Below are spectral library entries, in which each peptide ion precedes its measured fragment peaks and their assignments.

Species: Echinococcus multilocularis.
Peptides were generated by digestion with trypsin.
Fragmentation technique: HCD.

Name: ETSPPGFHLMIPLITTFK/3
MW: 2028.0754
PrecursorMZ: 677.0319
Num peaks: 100
140.071 44
147.112 24 y1
155.081 8
155.117 5
157.097 32
158.081 13
167.081 11
169.097 5
171.076 7
173.129 12
175.118 17
183.113 5
183.149 24
185.092 50
185.129 5
195.076 25
199.181 6
200.139 25
201.123 13
203.102 27 a2
211.144 29
213.087 28 b2-H2O
215.140 6
217.135 6
227.175 6
228.134 11
229.118 19
231.097 9 b2
251.151 6
254.112 10
264.134 10
268.633 9
282.109 7
285.133 5
294.181 33 y2
300.118 8 b3-H2O
302.640 36
311.176 8
324.227 14 internal IPL
325.176 24
327.201 5
332.161 7
376.696 6
387.202 6
390.696 16
395.228 21 y3
407.263 10
410.251 33 y7(2+)
433.238 8
439.211 11 internal PGFH
447.237 9
452.250 9
496.276 42 y4
508.315 7
523.288 5
524.302 9
536.258 22 internal PPGFH
552.299 21
553.290 5
605.284 8
609.361 35 y5
620.339 29
649.343 20 internal PPGFHL
650.356 11
655.370 5
657.381 8 y11(2+)
683.331 13 internal PGFHLM
722.443 16 y6
742.308 5
759.432 5 y13(2+)
780.387 27
783.393 10
796.412 17
801.471 6
807.959 22 y14(2+)
817.428 7
819.497 100 y7
835.371 14 b8-H2O
856.480 27 y15(2+)
865.474 8
893.466 25
894.458 12
899.975 5
912.439 11
918.404 8
932.574 16 y8
948.450 22 b9-H2O
980.501 11
1006.551 7
1031.485 8
1063.624 23 y9
1079.508 24 b10-H2O
1080.496 12
1103.597 8
1104.630 6
1112.574 7
1145.567 5
1176.697 16 y10
1177.717 5
1216.676 5
P(correct): 99%

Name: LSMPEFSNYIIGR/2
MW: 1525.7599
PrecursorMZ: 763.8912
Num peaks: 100
110.072 51
113.072 10
120.081 100 imm F
129.103 38
130.087 11
133.043 6
136.076 40 imm Y
143.118 18 internal IG-CO
147.113 16
155.081 4
155.118 6
157.097 6
157.133 7
158.093 4 y1-NH3
159.092 6
161.074 5
167.081 9
169.133 10
171.113 16 internal IG
173.092 4
173.129 17 a2
175.119 22 y1
181.097 9
183.113 19 b2-H2O
183.149 5
185.092 7
185.129 6
185.165 11
187.144 4
189.069 8
197.129 9
199.108 40 internal PE-CO
199.181 7 internal II-CO
200.139 13
201.087 5
201.124 30 b2
211.144 5
212.103 5
213.160 12
223.155 5
226.119 5
227.103 61 internal PE
227.175 4 internal II
228.134 8
232.141 28 y2
233.165 7
248.161 6
249.160 4
251.150 11
261.160 6
267.109 6
278.153 9
292.129 4
300.156 6
302.642 12
306.161 6
314.151 12 b3-H2O
345.225 19 y3
347.227 5
358.142 7 internal MPE
374.171 13 internal PEF
382.209 6
389.148 4
404.253 7
443.193 4
458.309 18 y4
481.275 5
484.286 7
512.215 4 internal FSNY
589.306 7 y10-H2O(2+)
594.289 4
597.292 4
598.310 34 y10(2+)
599.299 4
606.289 8
615.307 5
621.377 12 y5
656.404 5
663.822 5
687.818 6
731.425 5
735.417 16 y6
738.306 6 internal PEFSNY
743.345 4
750.309 5
751.848 5
752.352 5
822.448 50 y7
851.397 5
921.475 5
952.484 5 y8-NH3
969.516 74 y8
971.508 4
1000.548 5
1080.539 6 y9-H2O
1081.520 5
1098.560 35 y9
1101.587 6
1187.571 10
1195.611 97 y10
P(correct): 99%

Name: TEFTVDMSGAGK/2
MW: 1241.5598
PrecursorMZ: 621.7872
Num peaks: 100
86.097 59
87.056 5
101.071 11
102.055 11 imm E
104.053 6 imm M
110.072 21
112.087 3
120.081 58 imm F
129.102 58 y1-H2O
130.087 14 y1-NH3
131.081 10
133.043 5
136.064 4
136.076 67
140.071 21
141.066 4
141.102 3
143.118 24
145.097 5
147.113 20 y1
158.093 3
159.076 13
159.091 4
168.066 18
170.045 5
170.117 9
171.113 14
171.149 20
173.129 8
175.119 14
176.107 9
183.113 4
183.149 3
185.092 16
186.075 4
186.124 5 y2-H2O
187.143 6
199.144 6
201.123 22
202.083 4
203.081 4
203.103 100 a2
204.134 19 y2
210.024 4
211.144 8
213.086 6 b2-H2O
215.139 5
218.149 9
221.128 12
228.134 4
229.119 5
231.096 87 b2
233.164 4
244.165 15
249.123 16
249.159 49
260.144 4
275.171 9 y3
277.154 6
282.181 5
298.098 3
302.654 14
311.657 4
315.201 3
322.187 4
330.182 3
332.193 18 y4
360.156 6 b3-H2O
378.166 7 b3
401.213 3 y5-H2O
413.213 3
419.225 25 y5
428.286 9
440.224 4
461.201 5 b4-H2O
463.217 4 internal FTVD
483.744 11
485.246 7
525.339 7
550.266 28 y6
566.223 7
605.343 20
645.297 5
665.292 46 y7
679.304 3
704.441 5
764.361 37 y8
826.371 6
828.461 3
847.404 4 y9-H2O
848.413 5
865.407 35 y9
875.395 4
879.443 8
913.280 4
966.479 57
994.467 6 y10-H2O
1012.475 31 y10
1072.525 3
1079.558 4
P(correct): 99%

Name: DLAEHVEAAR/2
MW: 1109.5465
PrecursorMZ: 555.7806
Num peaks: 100
83.061 3
84.045 5 imm E-H2O
84.081 17
86.097 28 imm L/I
86.644 4
101.071 5
102.055 8 imm E
104.053 4
110.072 81 imm H
120.081 31
124.303 3
129.103 20
130.086 12
133.043 6
136.075 11
141.103 3
147.113 20
153.822 3
157.061 5
157.133 3 internal LA-CO
158.093 7 y1-NH3
159.091 9
167.081 4
169.134 11
173.092 8 internal AE-CO
175.072 5
175.119 32 y1
181.108 7
183.112 5
185.129 3 internal LA
197.129 5
200.562 3
201.087 12 internal AE
201.123 100 a2
201.145 4
203.066 6
205.097 7
209.103 18
209.139 9 internal HV-CO
212.103 3
214.101 4
216.099 5
216.298 29
221.102 4
229.118 65 b2
237.134 8 internal HV
242.095 3
245.076 4
246.155 5 y2
246.182 4
249.098 12 internal EH-H2O
266.123 4
267.108 7 internal EH
276.169 3
300.156 23 b3
302.638 12
305.136 4
314.147 5
317.192 26 y3
332.111 3
338.144 10 internal AEH
341.685 52 y6(2+)
343.235 17
348.166 5 internal EHV-H2O
366.177 5 internal EHV
392.742 4
397.200 15 y7-H2O(2+)
406.206 9 y7(2+)
413.215 3
429.202 4
441.724 28 y8(2+)
446.235 47 y4
449.191 3
451.216 4
467.225 4
484.250 12
485.247 5
490.306 4
498.267 12 y9(2+)
508.253 4
522.246 9
538.266 8
545.304 64 y5
547.766 4
566.256 12 b5
621.310 19
644.280 5
664.830 3
665.258 6
666.341 4
682.363 60 y6
719.351 5
720.353 7
727.492 3
768.374 14
793.390 4 y7-H2O
811.403 32 y7
851.347 5
882.440 27 y8
902.498 4
P(correct): 99%

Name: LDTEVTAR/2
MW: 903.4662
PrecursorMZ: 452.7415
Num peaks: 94
65.130 2
66.366 1
70.029 4
70.066 5
72.082 100 imm V
72.085 2
74.061 4 imm T
84.045 4 imm E-H2O
84.081 4
86.097 67 imm L/I
86.103 2
87.056 6
88.040 16 imm D
102.055 6 imm E
110.071 5
127.086 8
129.103 13
130.086 4
136.076 8
141.102 11
143.118 4
147.113 15
157.133 2
158.093 2 y1-NH3
167.081 2
169.097 12
171.149 45
173.092 3
175.072 2
175.119 11 y1
183.113 10
185.092 2
185.166 7
186.104 2
186.124 61
186.143 2
187.108 5
188.503 2
197.092 4
199.145 7
201.087 5
201.124 13 a2
203.103 4
213.087 2
214.118 10
217.082 4
229.118 12 b2
231.098 6
232.094 3
235.144 2
238.119 2
242.185 2
246.157 3 y2
258.144 3
260.196 15
262.139 7
284.124 5
302.134 4
302.630 6
302.673 3
309.107 3
312.155 2 b3-H2O
317.182 6
330.169 2 b3
345.176 6
347.202 9 y3
350.687 2
361.208 7
371.229 4
386.209 2
389.239 2
400.216 2
413.164 3
416.245 2
431.178 3
432.259 3
444.246 2
446.213 2
446.273 16 y4
460.274 4
531.314 2
561.323 8
575.312 9 y5
618.344 2
672.353 6
676.359 16 y6
690.368 14
705.376 16
758.096 2
773.367 5 y7-H2O
791.393 8 y7
792.385 3
799.427 2
804.436 5
P(correct): 99%